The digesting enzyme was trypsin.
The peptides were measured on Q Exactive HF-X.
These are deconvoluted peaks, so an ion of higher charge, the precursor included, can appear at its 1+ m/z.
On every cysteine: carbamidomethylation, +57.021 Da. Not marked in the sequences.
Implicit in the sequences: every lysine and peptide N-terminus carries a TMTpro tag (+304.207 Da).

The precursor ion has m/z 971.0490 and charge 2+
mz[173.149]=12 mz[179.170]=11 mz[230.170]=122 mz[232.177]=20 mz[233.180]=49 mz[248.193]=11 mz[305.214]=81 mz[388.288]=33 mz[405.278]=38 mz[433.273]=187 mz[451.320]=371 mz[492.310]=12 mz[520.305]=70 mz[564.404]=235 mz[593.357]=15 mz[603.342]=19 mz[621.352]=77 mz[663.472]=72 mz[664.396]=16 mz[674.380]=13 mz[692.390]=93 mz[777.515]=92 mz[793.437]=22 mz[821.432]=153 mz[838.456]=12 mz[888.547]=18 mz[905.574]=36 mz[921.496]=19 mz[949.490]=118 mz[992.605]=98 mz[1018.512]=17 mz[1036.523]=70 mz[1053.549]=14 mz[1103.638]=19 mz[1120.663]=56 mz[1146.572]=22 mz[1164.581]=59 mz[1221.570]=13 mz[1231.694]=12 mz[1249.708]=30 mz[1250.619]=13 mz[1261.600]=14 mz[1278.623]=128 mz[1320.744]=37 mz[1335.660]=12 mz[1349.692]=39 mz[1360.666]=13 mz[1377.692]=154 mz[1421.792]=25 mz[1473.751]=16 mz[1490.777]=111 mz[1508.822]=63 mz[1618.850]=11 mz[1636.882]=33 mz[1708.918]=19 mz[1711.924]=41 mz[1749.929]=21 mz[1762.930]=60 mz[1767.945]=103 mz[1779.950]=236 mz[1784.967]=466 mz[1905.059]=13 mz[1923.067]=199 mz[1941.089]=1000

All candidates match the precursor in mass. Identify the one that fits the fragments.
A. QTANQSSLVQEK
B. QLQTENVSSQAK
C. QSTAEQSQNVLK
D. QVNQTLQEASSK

Option C.

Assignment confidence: 0.99
Assignments:
1941.089	prec
451.320	y1
564.404	y2
433.273	b1
1377.692	b10
821.432	b5
1278.623	b9
949.490	b6
1490.777	b11
992.605	y6
692.390	b4
777.515	y4
305.214	cleaved tag
621.352	b3
663.472	y3
1036.523	b7
520.305	b2
1508.822	y11
1164.581	b8
1120.663	y7
1349.692	a10
405.278	a1
1320.744	y9
905.574	y5
1249.708	y8
1421.792	y10
1146.572	b8-H2O
793.437	a5
603.342	b3-H2O
921.496	a6
1103.638	y7-NH3
888.547	y5-NH3
1018.512	b7-H2O
1473.751	b11-NH3
664.396	a4
593.357	a3
1261.600	b9-NH3
674.380	b4-H2O
1360.666	b10-NH3
492.310	a2
1231.694	y8-H2O